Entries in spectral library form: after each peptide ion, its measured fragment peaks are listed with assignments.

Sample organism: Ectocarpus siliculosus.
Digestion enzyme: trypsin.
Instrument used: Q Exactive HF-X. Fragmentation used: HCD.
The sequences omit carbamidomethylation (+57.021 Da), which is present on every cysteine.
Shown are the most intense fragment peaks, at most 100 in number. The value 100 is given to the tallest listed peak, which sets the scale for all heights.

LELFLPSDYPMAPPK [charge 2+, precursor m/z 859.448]
- 120.081 (24) F immonium;
- 122.497 (4);
- 122.507 (2);
- 122.609 (3);
- 123.117 (3);
- 129.102 (12) y1-H2O;
- 130.065 (2);
- 130.086 (2) y1-NH3;
- 136.062 (4);
- 136.076 (10) Y immonium;
- 147.113 (5) y1;
- 152.056 (4);
- 159.091 (6);
- 173.129 (3);
- 175.119 (6);
- 183.149 (4) internal LP-CO;
- 185.129 (3);
- 185.165 (2);
- 187.144 (6);
- 197.127 (3);
- 199.181 (4);
- 201.123 (4);
- 202.106 (4);
- 211.143 (2) internal LP;
- 212.102 (2);
- 213.086 (2);
- 213.160 (2);
- 215.139 (20) a2;
- 226.154 (2) y2-H2O;
- 227.103 (3);
- 227.175 (7);
- 233.128 (2);
- 233.165 (18) internal LF-CO;
- 240.134 (2);
- 243.134 (82) b2;
- 244.165 (13) y2;
- 261.160 (35) internal LF;
- 300.118 (3) internal PSD;
- 302.259 (2);
- 311.198 (5);
- 323.207 (5) y3-H2O;
- 329.223 (4);
- 341.218 (67) y3;
- 341.266 (2);
- 345.180 (3);
- 356.218 (62) b3;
- 372.192 (5) internal ELF-H2O;
- 374.244 (15) internal LFL;
- 390.202 (24) internal ELF;
- 412.256 (8) y4;
- 418.195 (3);
- 424.281 (6);
- 435.188 (3);
- 457.285 (2);
- 458.268 (7);
- 463.181 (8) internal PSDY;
- 469.308 (5);
- 470.304 (2);
- 475.291 (20) a4;
- 485.276 (3) b4-H2O;
- 503.287 (29) b4;
- 531.280 (2);
- 551.765 (14) y10++;
- 553.243 (6);
- 559.261 (2);
- 560.235 (2) internal PSDYP;
- 563.224 (3);
- 571.348 (5);
- 576.275 (2);
- 581.235 (3);
- 588.373 (5) a5;
- 599.250 (3);
- 616.371 (3) b5;
- 640.351 (18) y6;
- 691.272 (3) internal PSDYPM;
- 734.315 (6);
- 744.299 (4);
- 762.310 (26);
- 783.421 (3);
- 803.410 (18) y7;
- 805.399 (3);
- 847.421 (4);
- 875.390 (5);
- 918.443 (5) y8;
- 919.428 (4);
- 966.488 (2);
- 974.469 (2);
- 975.469 (3);
- 997.485 (2);
- 1005.469 (6) y9;
- 1022.464 (3);
- 1080.547 (3);
- 1084.496 (3);
- 1102.524 (100) y10;
- 1192.568 (2);
- 1215.609 (18) y11;
- 1217.601 (4);
- 1362.670 (8) y12;
- 1418.679 (2);
- 1476.742 (2)
Confidence: confident

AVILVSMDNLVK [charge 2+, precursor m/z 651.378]
- 101.072 (9);
- 102.055 (12);
- 102.092 (5);
- 104.053 (5) M immonium;
- 110.072 (9);
- 112.088 (5);
- 120.081 (100);
- 123.117 (36);
- 129.066 (7);
- 129.102 (35) y1-H2O;
- 130.087 (10) y1-NH3;
- 133.043 (6);
- 136.064 (4);
- 136.076 (50);
- 143.094 (12);
- 143.118 (42) a2;
- 145.050 (8);
- 147.113 (20) y1;
- 158.093 (5);
- 159.092 (11);
- 166.159 (9);
- 171.077 (5);
- 171.113 (63) b2;
- 173.129 (10);
- 175.119 (23);
- 183.113 (6);
- 184.133 (9);
- 185.092 (4);
- 185.128 (5);
- 185.165 (24);
- 187.109 (5);
- 199.181 (30);
- 200.140 (8);
- 201.124 (11);
- 202.107 (53);
- 207.113 (5);
- 210.025 (4);
- 212.103 (9);
- 213.087 (5);
- 213.160 (12);
- 216.098 (10);
- 216.123 (7);
- 219.151 (4);
- 227.176 (25);
- 228.135 (6);
- 233.165 (13);
- 235.144 (5);
- 239.175 (14);
- 245.150 (7);
- 246.183 (7) y2;
- 261.161 (6);
- 284.197 (77) b3;
- 284.684 (15);
- 302.269 (7);
- 324.217 (4);
- 326.243 (4) internal VIL;
- 337.125 (7);
- 355.070 (6);
- 359.028 (16);
- 367.260 (5);
- 369.288 (5) a4;
- 383.269 (8);
- 392.173 (10);
- 397.280 (20) b4;
- 426.272 (5);
- 449.192 (26);
- 467.237 (6);
- 473.309 (10) y4;
- 485.289 (15);
- 513.276 (10);
- 555.237 (7);
- 561.228 (9);
- 588.337 (7) y5;
- 612.253 (35);
- 626.361 (6);
- 643.272 (5);
- 654.301 (4);
- 660.301 (7);
- 693.399 (5);
- 711.321 (17);
- 713.401 (11);
- 714.395 (6);
- 719.377 (10) y6;
- 783.385 (6);
- 806.407 (52) y7;
- 826.485 (4);
- 856.466 (6);
- 858.408 (6);
- 861.386 (6);
- 905.475 (53) y8;
- 961.483 (6);
- 970.508 (5);
- 1013.545 (5);
- 1018.562 (29) y9;
- 1019.553 (12);
- 1039.529 (5);
- 1040.528 (11);
- 1041.550 (12);
- 1058.580 (9);
- 1131.651 (13) y10
Confidence: confident

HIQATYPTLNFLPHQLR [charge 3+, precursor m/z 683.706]
- 159.092 (2);
- 171.113 (4) internal PT-CO;
- 175.119 (9) y1;
- 178.135 (4);
- 181.097 (6) internal PT-H2O;
- 199.108 (5) internal PT;
- 199.181 (5);
- 200.104 (2) internal QA;
- 202.107 (8);
- 215.139 (4) internal TL;
- 223.156 (21) a2;
- 228.136 (4) internal LN;
- 233.166 (2);
- 234.122 (3) internal NF-CO;
- 235.119 (4) internal PH;
- 240.098 (2);
- 242.150 (3) internal IQ;
- 251.151 (15) b2;
- 254.161 (4);
- 262.120 (3) internal NF;
- 277.164 (6) y4++;
- 283.140 (3) internal QAT-H2O;
- 284.684 (2);
- 288.204 (3) y2;
- 294.183 (2);
- 301.151 (2) internal QAT;
- 302.274 (3);
- 325.690 (15) y5++;
- 359.029 (3);
- 361.199 (7) b3-H2O;
- 363.178 (2) internal PHQ;
- 369.190 (3);
- 375.203 (2) internal LNF;
- 379.209 (3) b3;
- 382.231 (2) y6++;
- 416.263 (5) y3;
- 426.231 (7);
- 429.089 (3);
- 447.730 (4) b8-H2O++;
- 450.247 (5) b4;
- 456.731 (3) b8++;
- 460.223 (4);
- 468.246 (3);
- 485.288 (3);
- 504.271 (8) b9-H2O++;
- 516.258 (3);
- 524.248 (3);
- 533.283 (8) b5-H2O;
- 551.294 (8) b5;
- 553.322 (7) y4;
- 561.292 (3) b10-H2O++;
- 562.792 (5);
- 573.305 (3) internal PTLNF;
- 579.261 (4);
- 585.278 (3);
- 633.351 (5) y5-NH3;
- 643.829 (5) b11++;
- 644.331 (5) b11++ iso1;
- 650.374 (100) y5;
- 655.286 (5);
- 668.377 (6) y11++;
- 669.372 (2);
- 674.853 (7);
- 676.288 (4);
- 686.369 (4);
- 696.347 (14) b6-H2O;
- 713.393 (2);
- 714.358 (29) b6;
- 750.413 (2);
- 761.375 (2);
- 763.459 (19) y6;
- 768.362 (5);
- 773.436 (2);
- 789.372 (4);
- 801.075 (4);
- 822.377 (2);
- 826.445 (3);
- 833.416 (4);
- 878.427 (2);
- 881.454 (4) b15++;
- 890.420 (3);
- 891.459 (3);
- 894.448 (14) b8-H2O;
- 910.528 (14) y7;
- 912.457 (13) b8;
- 918.417 (5);
- 919.438 (7);
- 920.455 (4);
- 996.485 (7);
- 1007.547 (3);
- 1024.570 (20) y8;
- 1035.535 (3);
- 1036.523 (3);
- 1124.579 (2);
- 1137.668 (6);
- 1139.586 (11) b10;
- 1238.702 (4) y10;
- 1286.666 (5) b11;
- 1287.648 (3);
- 1335.757 (10) y11
Confidence: confident

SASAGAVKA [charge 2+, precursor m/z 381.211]
- 56.050 (4);
- 60.045 (18) a1;
- 70.066 (24);
- 72.082 (57) V immonium;
- 74.061 (17);
- 84.045 (12);
- 84.081 (40) K-NH3 immonium;
- 86.097 (100);
- 87.056 (13);
- 88.040 (5);
- 101.071 (16);
- 102.056 (15);
- 110.072 (17);
- 112.087 (7);
- 115.087 (6);
- 120.081 (15);
- 126.092 (12);
- 129.066 (10);
- 129.103 (97);
- 130.086 (14);
- 131.082 (87) a2;
- 136.076 (8);
- 140.070 (4);
- 143.118 (9);
- 145.098 (4);
- 147.077 (17);
- 147.113 (21);
- 155.081 (5);
- 157.097 (5);
- 157.133 (5);
- 158.093 (5);
- 159.063 (5);
- 159.077 (56) b2;
- 166.061 (4);
- 168.138 (19);
- 170.144 (4);
- 173.129 (79);
- 175.071 (10);
- 175.119 (34);
- 183.113 (9);
- 185.092 (5);
- 185.165 (87);
- 186.124 (6);
- 200.103 (5) internal AGA;
- 200.140 (7) y2-H2O;
- 201.124 (19) y2-NH3;
- 203.103 (8);
- 213.160 (16);
- 216.075 (11);
- 216.100 (4);
- 218.150 (31) y2;
- 226.119 (4);
- 228.097 (8) b3-H2O;
- 228.171 (7);
- 231.098 (4);
- 246.108 (5) b3;
- 251.152 (4);
- 274.189 (5);
- 276.154 (4);
- 287.135 (16) internal ASAG;
- 295.680 (5);
- 300.156 (8);
- 302.127 (13);
- 317.216 (4) y3;
- 318.177 (8);
- 319.189 (4);
- 324.169 (11);
- 329.185 (8) y8-NH3++;
- 332.153 (5);
- 338.147 (5);
- 349.690 (11);
- 358.209 (4);
- 371.696 (20);
- 372.201 (28);
- 375.237 (15);
- 386.204 (5);
- 390.207 (5);
- 402.250 (4);
- 436.197 (12);
- 445.276 (22) y5;
- 460.792 (8);
- 461.294 (9);
- 474.302 (9);
- 487.227 (66);
- 491.257 (8);
- 503.277 (4);
- 510.263 (7);
- 516.313 (7) y6;
- 531.287 (9);
- 532.273 (4);
- 533.282 (5);
- 551.225 (39);
- 562.295 (36);
- 571.319 (5);
- 576.327 (4);
- 586.291 (7);
- 588.350 (13);
- 599.303 (9);
- 603.347 (13) y7;
- 650.293 (5)
Confidence: confident

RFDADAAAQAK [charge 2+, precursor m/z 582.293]
- 84.045 (13) Q-NH3 immonium;
- 84.082 (41) K-NH3 immonium;
- 86.097 (21);
- 87.056 (7);
- 101.071 (24) Q immonium;
- 102.055 (15);
- 104.053 (14);
- 110.072 (26);
- 112.087 (9) R-NH3 immonium;
- 120.081 (31) F immonium;
- 129.102 (100) y1-H2O;
- 130.086 (24) y1-NH3;
- 131.082 (21);
- 136.076 (19);
- 144.139 (24);
- 147.113 (52) y1;
- 156.077 (14);
- 157.108 (9);
- 159.077 (19);
- 168.999 (16);
- 171.077 (7);
- 173.092 (16);
- 175.119 (32);
- 184.170 (11);
- 187.145 (31);
- 195.089 (7);
- 200.103 (10);
- 200.140 (9) y2-H2O;
- 201.087 (16);
- 201.123 (23) y2-NH3;
- 209.104 (17);
- 210.025 (16);
- 215.139 (15);
- 215.982 (19);
- 218.151 (40) y2;
- 229.118 (11);
- 242.015 (11);
- 244.012 (13);
- 246.156 (7);
- 249.102 (11);
- 263.139 (9);
- 266.124 (8);
- 267.117 (64);
- 269.112 (7);
- 274.186 (12);
- 283.144 (25);
- 285.137 (7);
- 300.155 (8);
- 302.260 (8);
- 311.138 (16);
- 329.181 (11) y3-NH3;
- 343.660 (7);
- 354.180 (19);
- 374.174 (11) b7++;
- 385.194 (11);
- 392.186 (16);
- 409.694 (14) b8++;
- 419.196 (7) b3;
- 424.042 (13);
- 425.042 (19);
- 432.202 (9);
- 468.353 (6);
- 470.272 (34);
- 474.762 (8);
- 482.098 (10);
- 504.265 (11);
- 532.260 (17);
- 541.261 (7);
- 547.227 (7);
- 549.294 (40);
- 549.759 (6);
- 555.366 (18);
- 559.326 (7) y6;
- 565.347 (8);
- 572.748 (7);
- 573.269 (7);
- 573.779 (18) p-NH3++;
- 605.270 (23) b5;
- 639.339 (8);
- 676.295 (17) b6;
- 678.280 (6);
- 686.303 (8);
- 728.872 (7);
- 747.336 (31) b7;
- 757.936 (9);
- 783.362 (18);
- 790.376 (13);
- 809.290 (11);
- 818.377 (37) b8;
- 834.337 (8);
- 835.412 (12);
- 836.348 (8);
- 900.331 (7);
- 918.422 (12);
- 946.441 (25) b9;
- 948.497 (15);
- 954.446 (7);
- 988.527 (9);
- 989.488 (11) y10-H2O;
- 1017.469 (13) b10
Confidence: confident